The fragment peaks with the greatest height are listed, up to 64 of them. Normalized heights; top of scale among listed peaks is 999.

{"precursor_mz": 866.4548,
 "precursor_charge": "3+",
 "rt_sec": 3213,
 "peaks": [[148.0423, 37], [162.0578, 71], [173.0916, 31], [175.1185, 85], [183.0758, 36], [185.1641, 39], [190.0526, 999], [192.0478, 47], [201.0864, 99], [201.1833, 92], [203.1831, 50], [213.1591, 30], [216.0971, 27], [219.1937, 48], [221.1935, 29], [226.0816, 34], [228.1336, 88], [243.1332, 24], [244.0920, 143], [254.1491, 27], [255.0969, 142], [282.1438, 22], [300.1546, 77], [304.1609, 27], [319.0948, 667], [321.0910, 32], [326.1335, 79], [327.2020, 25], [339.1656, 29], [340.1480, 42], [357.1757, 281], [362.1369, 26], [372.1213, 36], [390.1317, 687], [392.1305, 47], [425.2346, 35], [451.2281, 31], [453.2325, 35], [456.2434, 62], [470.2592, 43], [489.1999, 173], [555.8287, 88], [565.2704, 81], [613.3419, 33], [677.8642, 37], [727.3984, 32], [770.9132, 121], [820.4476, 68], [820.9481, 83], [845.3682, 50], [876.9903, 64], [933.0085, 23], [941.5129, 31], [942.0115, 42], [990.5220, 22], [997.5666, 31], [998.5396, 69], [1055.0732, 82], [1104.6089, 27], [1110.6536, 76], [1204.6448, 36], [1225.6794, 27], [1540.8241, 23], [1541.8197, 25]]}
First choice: [+42.0106]-M[+15.9949]EAVLNELVSVEDLK[+304.2054]NFER (0.99)
Modifications: acetylation on the N-terminus, oxidation on M1 and an iTRAQ 8-plex tag on K15; Monoisotopic mass: 2596.3361 Da; Bonds covered: 18 of 18; Protein match: Mitochondrial fission 1 protein (Fis1, P84817); Position in protein: 1-19; Precursor neutral mass: 2596.343 Da
Fragment assignments: 175.1185 = y1 +R; 304.1609 = y2 +E; 451.2281 = y3 +F; 565.2704 = y4 +N; 997.5666 = y5 +K[+304.2054]; 1110.6536 = y6 +L; 555.8287 = y6++; 1225.6794 = y7 +D; 613.3419 = y7++; 677.8642 = y8++ +E; 727.3984 = y9++ +V; 1540.8241 = y10 +S; 770.9132 = y10++; 820.4476 = y11++ +V; 876.9903 = y12++ +L; 941.5129 = y13++ +E; 998.5396 = y14++ +N; 1055.0732 = y15++ +L; 1104.6089 = y16++ +V; 1204.6448 = y18++ +EA; 190.0526 = b1 +[+42.0106]-M[+15.9949]; 319.0948 = b2 +E; 390.1317 = b3 +A; 489.1999 = b4 +V; 845.3682 = b7 +LNE; 255.0969 = b2-CH4SO; 326.1335 = b3-CH4SO; 372.1213 = b3-H2O; 162.0578 = a1; 362.1369 = a3; 173.0916 = internal EA-CO; 183.0758 = internal EA-H2O; 185.1641 = internal VL-CO; 201.0864 = internal EA; 213.1591 = internal VL; 216.0971 = internal NE-CO; 226.0816 = internal NE-H2O; 228.1336 = internal LN; 243.1332 = internal EL; 244.0920 = internal NE; 282.1438 = internal EAV-H2O; 300.1546 = internal EAV; 327.2020 = internal VLN; 339.1656 = internal LNE-H2O; 357.1757 = internal LNE; 456.2434 = internal VLNE; 470.2592 = internal LNEL; 820.9481 = y11++ M+1; 942.0115 = y13++ M+1; 1541.8197 = y10 M+1

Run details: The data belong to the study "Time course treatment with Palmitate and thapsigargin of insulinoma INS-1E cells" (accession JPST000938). Organism of origin: Rattus rattus. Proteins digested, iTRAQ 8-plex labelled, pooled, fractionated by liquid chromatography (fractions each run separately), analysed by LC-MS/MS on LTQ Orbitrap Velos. Sample details: material: INS-1E insulinoma cells; strain: INS-1E. Proteins were cut into peptides with trypsin. Spectra were acquired by HCD fragmentation; the instrument was LTQ Orbitrap Velos.